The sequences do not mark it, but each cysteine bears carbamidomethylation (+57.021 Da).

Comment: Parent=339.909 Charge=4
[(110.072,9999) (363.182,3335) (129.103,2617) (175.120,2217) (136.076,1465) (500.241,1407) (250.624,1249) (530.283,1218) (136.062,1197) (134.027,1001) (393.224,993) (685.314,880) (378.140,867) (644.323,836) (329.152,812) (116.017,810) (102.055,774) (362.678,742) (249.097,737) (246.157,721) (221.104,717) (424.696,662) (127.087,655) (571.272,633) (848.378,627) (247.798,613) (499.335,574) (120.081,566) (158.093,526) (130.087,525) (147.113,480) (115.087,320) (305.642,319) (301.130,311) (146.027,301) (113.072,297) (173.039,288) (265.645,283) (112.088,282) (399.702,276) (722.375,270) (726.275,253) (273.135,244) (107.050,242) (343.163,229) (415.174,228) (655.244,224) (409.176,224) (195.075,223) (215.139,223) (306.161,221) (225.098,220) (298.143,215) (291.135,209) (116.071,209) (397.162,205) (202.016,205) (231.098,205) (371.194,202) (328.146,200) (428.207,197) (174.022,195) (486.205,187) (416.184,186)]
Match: LEEHYNAHGMR
P(correct): 99%
Mods: none
Calculated mass: 1355.6041 Da
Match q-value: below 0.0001
Annotation:
m/z 102.055: imm(E)
m/z 110.072: imm(H)
m/z 112.088: imm(R-17)
m/z 136.076: imm(Y)
m/z 158.093: y1-17
m/z 175.120: y1
m/z 215.139: a2
m/z 250.624: y4^2
m/z 273.135: internal HY-28
m/z 301.130: internal HY
m/z 306.161: y2
m/z 329.152: y8^3
m/z 343.163: y6^2
m/z 363.182: y3
m/z 415.174: y10^3
m/z 416.184: y7-17^2
m/z 424.696: y7^2
m/z 500.241: y4
m/z 571.272: y5
m/z 685.314: y6
m/z 848.378: y7

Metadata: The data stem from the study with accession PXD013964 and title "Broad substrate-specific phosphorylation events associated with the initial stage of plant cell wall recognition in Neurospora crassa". Material from Neurospora crassa was analysed. Conditions of this sample: strain: FGSC 2489; genotype: wild type; medium: Vogel's salts, pre-grown on 2% sucrose; treatment: cellobiose; dose: 0.5%; time: 2 minute. The proteins underwent trypsin digestion. The mass spectrometer used for acquisition was Q Exactive.